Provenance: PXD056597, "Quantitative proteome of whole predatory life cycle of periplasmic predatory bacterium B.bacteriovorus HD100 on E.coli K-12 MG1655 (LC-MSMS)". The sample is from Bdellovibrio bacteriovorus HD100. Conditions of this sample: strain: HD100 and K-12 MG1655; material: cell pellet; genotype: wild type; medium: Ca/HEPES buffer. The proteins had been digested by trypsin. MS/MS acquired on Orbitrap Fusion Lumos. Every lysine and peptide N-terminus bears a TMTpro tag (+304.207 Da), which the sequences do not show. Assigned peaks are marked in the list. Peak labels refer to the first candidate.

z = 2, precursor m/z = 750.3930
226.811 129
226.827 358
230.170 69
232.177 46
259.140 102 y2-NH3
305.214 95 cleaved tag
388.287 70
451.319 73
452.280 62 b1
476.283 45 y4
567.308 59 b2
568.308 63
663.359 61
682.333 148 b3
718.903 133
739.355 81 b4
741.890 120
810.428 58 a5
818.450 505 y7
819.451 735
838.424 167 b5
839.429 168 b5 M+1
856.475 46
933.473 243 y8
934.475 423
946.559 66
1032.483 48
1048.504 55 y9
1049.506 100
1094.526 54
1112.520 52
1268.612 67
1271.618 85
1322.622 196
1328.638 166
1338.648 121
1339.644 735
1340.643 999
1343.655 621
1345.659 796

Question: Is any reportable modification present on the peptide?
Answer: Modifications to report: none.

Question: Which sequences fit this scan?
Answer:
* FDDGVWSLTR (99%)

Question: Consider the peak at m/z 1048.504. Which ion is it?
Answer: The signal at m/z 1048.504 corresponds to y9, namely the last 9 residues (DDGVWSLTR), charge 1+.

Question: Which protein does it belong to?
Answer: Schlafen group 3-like DNA/RNA helicase domain-containing protein (Bd2676, Q6MJU2), residues 140 to 149.

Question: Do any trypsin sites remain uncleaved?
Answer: It has none.